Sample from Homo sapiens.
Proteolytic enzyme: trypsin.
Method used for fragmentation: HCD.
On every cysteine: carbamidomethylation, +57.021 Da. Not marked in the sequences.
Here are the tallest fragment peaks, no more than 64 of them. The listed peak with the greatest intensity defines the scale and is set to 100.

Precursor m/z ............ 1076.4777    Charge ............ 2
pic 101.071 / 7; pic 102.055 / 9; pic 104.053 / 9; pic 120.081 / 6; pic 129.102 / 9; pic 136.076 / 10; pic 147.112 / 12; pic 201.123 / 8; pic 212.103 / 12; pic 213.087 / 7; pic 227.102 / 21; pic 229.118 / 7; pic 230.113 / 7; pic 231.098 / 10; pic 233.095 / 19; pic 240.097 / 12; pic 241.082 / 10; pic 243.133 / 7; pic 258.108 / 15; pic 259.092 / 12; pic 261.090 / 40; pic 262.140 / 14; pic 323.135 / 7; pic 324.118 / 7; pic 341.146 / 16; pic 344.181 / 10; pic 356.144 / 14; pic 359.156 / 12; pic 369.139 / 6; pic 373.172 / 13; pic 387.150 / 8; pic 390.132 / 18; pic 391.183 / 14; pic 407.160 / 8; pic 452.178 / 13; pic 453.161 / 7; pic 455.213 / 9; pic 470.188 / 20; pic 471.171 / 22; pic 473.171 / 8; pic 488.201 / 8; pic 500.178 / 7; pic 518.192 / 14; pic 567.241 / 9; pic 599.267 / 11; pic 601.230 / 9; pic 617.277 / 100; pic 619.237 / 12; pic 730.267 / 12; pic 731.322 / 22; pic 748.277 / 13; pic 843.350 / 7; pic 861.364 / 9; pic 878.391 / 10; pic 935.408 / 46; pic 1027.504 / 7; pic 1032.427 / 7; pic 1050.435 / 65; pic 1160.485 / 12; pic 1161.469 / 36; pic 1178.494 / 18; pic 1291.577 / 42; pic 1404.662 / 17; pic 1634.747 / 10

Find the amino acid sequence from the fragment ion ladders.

Precursor record: m/z 1076.4777 | charge 2+ | neutral mass 2150.941 Da.

y ions: C-terminus first, starting mass water plus a proton (19.018):
y1 147.112: +128.094 = K
y2 262.140: +115.028 = D
y3 391.183: +129.043 = E
y5 617.277: +226.094 = possibly E + P
y6 731.322: +114.045 = N
y7 878.391: +147.069 = F
y8 935.408: +57.017 = G
y9 1050.435: +115.027 = perhaps D
y10 1178.494: +128.059 = Q
y11 1291.577: +113.083 = L/I
y12 1404.662: +113.085 = L/I
y14 1634.747: +230.085 = possibly E + T
Delta (MH+ - last y): 517.20 = a gap (residues unknown)

The b series goes from the N-terminus, and its starting value is a proton (1.007):
b2 261.090: +260.083 = possibly E + M
b3 390.132: +129.042 = E
b4 518.192: +128.060 = Q
b5 619.237: +101.045 = T
b6 748.277: +129.040 = E
b7 861.364: +113.087 = L/I

These singly charged ions give only part of the sequence: [260.083 Da]EQTELLQ[115.027 Da]GFN[226.094 Da]EDK. Leu and Ile weigh the same, so both are written L.

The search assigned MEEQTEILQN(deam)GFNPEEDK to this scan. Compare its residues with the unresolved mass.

260.083: ME, 260.083 by calculation
115.027: N(deam), 115.027 by calculation
226.094: PE, 226.095 by calculation
The peptide's calculated mass is 2150.931 Da.

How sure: highly likely, 90%
Explained peaks:
101.07 imm Q
102.06 imm E
104.05 imm M
120.08 imm F
129.10 y1-H2O
147.11 y1
212.10 int NP
213.09 int TE-H2O
227.10 int PE
230.11 int QT
231.10 int TE
233.10 a2
240.10 int EQ-H2O
241.08 int EE-H2O
243.13 int EI
258.11 int EQ
259.09 int EE
261.09 b2
262.14 y2
323.14 int NPE-H2O
341.15 int NPE
344.18 int TEI
356.14 int PEE
359.16 int EQT
369.14 int EEQ-H2O
373.17 y3-H2O
387.15 int EEQ
390.13 b3
391.18 y3
470.19 int NPEE
471.17 int PEED
488.20 int EEQT
500.18 b4-H2O
518.19 b4
599.27 y5-H2O
601.23 b5-H2O
617.28 y5
619.24 b5
730.27 b6-H2O
731.32 y6
748.28 b6
843.35 b7-H2O
861.36 b7
878.39 y7
935.41 y8
1032.43 y9-H2O
1050.44 y9
1160.49 y10-H2O
1161.47 y10-NH3
1178.49 y10
1291.58 y11
1404.66 y12
1634.75 y14